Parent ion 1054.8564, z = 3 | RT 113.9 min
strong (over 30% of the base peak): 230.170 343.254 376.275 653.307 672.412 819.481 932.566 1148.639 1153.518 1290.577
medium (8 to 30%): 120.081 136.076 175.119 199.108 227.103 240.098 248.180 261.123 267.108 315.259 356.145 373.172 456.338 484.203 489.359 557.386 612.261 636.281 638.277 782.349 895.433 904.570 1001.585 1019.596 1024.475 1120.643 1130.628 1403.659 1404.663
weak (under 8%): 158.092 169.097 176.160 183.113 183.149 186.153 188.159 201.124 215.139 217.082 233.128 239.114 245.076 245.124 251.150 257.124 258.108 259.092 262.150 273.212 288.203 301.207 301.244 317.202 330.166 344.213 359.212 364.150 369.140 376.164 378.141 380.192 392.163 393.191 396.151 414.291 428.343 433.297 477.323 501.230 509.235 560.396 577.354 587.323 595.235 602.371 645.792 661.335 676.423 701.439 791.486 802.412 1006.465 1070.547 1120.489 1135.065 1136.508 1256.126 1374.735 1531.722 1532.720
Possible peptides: {"[TMT6plex]-IITDFISEPEEQQLHEEIEPYMSR": "99%"}
Mods: a TMT 6/10/11-plex tag on the N-terminus
Formula: C137[13C]4H217N32[15N]O47S
Precursor error: +1.4 ppm
Explained intensity: 81%
Bonds covered: 20 of 23
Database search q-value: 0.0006
Source protein: IP06473p (Dmel\CG14130, Q9VTP1)
Protein positions: 52-75
Protein's organism: Drosophila melanogaster
Ions assigned: 175.119 (y1) | 262.150 (y2) | 393.191 (y3) | 653.307 (y5) | 782.349 (y6) | 895.433 (y7) | 1024.475 (y8) | 1153.518 (y9) | 1290.577 (y10) | 645.792 (y10^2) | 1403.659 (y11) | 1531.722 (y12) | 343.254 (b1) | 456.338 (b2) | 557.386 (b3) | 672.412 (b4) | 819.481 (b5) | 932.566 (b6) | 1019.596 (b7) | 1148.639 (b8) | 1374.735 (b10) | 158.092 (y1-NH3) | 245.124 (y2-NH3) | 376.164 (y3-NH3) | 636.281 (y5-NH3) | 1006.465 (y8-H2O) | 1001.585 (b7-H2O) | 1130.628 (b8-H2O) | 315.259 (a1) | 428.343 (a2) | 791.486 (a5) | 904.570 (a6) | 1120.643 (a8) | 183.113 (int(IS-H2O)) | 199.108 (int(EP-CO)) | 201.124 (int(IS)) | 215.139 (int(IT)) | 217.082 (int(TD)) | 227.103 (int(EP)) | 233.128 (int(PY-CO)) | 239.114 (int(HE-CO)) | 240.098 (int(EQ-H2O)) | 251.150 (int(LH)) | 257.124 (int(QQ)) | 258.108 (int(EQ)) | 259.092 (int(EE)) | 261.123 (int(PY)) | 267.108 (int(HE)) | 330.166 (int(ITD)) | 356.145 (int(EPE)) | 364.150 (int(TDF)) | 378.141 (int(HEE-H2O)) | 380.192 (int(LHE)) | 392.163 (int(PYM)) | 396.151 (int(HEE)) | 484.203 (int(PEEQ)) | 509.235 (int(LHEE)) | 612.261 (int(PEEQQ)) | 120.081 (imm F) | 136.076 (imm Y) | 230.170 (intact tag) | 1404.663 (y11 isotope) | 1532.720 (y12 isotope)

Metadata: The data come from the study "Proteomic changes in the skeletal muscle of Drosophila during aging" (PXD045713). The analysed material came from Drosophila melanogaster. Conditions of this sample: run type: fraction series; strain: w1118; material: thorax (skeletal muscle), male; mixed conditions: age 1 week and 8 weeks; fraction: 14. The enzyme used for digestion was trypsin. Spectra from Orbitrap Fusion, fragmentation method HCD.